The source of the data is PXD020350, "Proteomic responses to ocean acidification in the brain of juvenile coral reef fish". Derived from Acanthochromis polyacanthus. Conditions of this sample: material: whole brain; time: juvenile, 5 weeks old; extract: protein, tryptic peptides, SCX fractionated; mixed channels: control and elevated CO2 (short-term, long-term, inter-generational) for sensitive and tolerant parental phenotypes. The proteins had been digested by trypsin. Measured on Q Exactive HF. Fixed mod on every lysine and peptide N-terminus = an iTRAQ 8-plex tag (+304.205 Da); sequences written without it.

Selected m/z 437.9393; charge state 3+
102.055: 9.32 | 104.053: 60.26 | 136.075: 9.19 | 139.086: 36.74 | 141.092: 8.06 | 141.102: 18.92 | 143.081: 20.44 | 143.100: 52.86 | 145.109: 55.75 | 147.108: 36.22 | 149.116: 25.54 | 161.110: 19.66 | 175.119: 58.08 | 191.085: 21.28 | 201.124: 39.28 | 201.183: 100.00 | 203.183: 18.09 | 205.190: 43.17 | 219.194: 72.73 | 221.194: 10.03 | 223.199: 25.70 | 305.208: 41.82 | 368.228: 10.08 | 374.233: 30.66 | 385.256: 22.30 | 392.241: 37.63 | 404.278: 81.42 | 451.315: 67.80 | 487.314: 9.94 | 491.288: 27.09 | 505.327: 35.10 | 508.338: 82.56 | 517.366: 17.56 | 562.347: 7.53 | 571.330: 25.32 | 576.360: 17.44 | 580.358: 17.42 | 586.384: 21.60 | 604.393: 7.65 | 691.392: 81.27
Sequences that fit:
1. SLADIGK (likely, 65%)
2. SIADIGK (unlikely, 35%)
Observed mass: 1310.796 Da
Peak assignments (best match):
- intact tag, 305.208
- b1, 392.241
- y1, 451.315
- b2-18, 487.314
- b2, 505.327
- y2, 508.338
- b3, 576.360
- y3-17, 604.393
- b4, 691.392